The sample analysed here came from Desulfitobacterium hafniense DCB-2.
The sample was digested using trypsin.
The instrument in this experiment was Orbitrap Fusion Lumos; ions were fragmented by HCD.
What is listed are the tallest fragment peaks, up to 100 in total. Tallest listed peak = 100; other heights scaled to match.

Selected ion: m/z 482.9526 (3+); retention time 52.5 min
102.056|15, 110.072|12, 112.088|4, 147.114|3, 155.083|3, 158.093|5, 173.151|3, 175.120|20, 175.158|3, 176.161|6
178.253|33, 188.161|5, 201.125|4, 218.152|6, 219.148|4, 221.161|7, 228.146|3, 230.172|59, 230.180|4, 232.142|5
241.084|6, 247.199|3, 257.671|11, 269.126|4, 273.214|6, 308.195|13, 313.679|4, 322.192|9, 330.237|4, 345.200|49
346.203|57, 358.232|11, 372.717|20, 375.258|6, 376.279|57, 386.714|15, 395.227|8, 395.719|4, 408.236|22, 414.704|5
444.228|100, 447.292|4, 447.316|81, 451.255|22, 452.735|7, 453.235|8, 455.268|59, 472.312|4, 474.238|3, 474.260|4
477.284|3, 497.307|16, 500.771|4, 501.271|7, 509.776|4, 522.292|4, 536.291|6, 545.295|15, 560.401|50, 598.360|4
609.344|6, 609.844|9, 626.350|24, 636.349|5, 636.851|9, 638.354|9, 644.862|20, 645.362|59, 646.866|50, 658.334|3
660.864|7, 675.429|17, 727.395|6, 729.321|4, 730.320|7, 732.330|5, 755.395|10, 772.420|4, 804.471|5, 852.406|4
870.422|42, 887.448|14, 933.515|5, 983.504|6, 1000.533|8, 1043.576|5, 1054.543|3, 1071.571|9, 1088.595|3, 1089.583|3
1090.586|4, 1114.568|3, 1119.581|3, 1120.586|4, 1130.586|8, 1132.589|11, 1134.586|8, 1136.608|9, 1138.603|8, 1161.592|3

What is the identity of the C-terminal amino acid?
Lysine, K.

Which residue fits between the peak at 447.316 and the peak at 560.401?
The spacing comes out at 113.085. That corresponds to leucine or isoleucine (L/I), residue mass 113.084.

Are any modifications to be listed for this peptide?
Yes, namely a TMT 6/10/11-plex tag on the N-terminus and a TMT 6/10/11-plex tag on K8.

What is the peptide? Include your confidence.
[TMT6plex]-QREEDLAK[TMT6plex], very high

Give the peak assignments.
102.056 imm. E
112.088 imm. R-NH3
230.172 whole tag
257.671 b2^2+
313.679 b3-NH3^2+
322.192 b3^2+
330.237 a1
358.232 b1
376.279 y1
386.714 b4^2+
444.228 b5^2+
447.316 y2
497.307 b2-NH3
500.771 b6^2+
536.291 b7^2+
560.401 y3
626.350 b3-NH3
675.429 y4
755.395 b4-NH3
772.420 b4
804.471 y5
870.422 b5-NH3
887.448 b5
933.515 y6
983.504 b6-NH3
1000.533 b6
1043.576 a7
1054.543 b7-NH3
1071.571 b7

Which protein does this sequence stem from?
Peptidase M23 (Dhaf_4740, B8FYY3), residues 101 to 108.

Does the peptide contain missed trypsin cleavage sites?
1 altogether: after R2.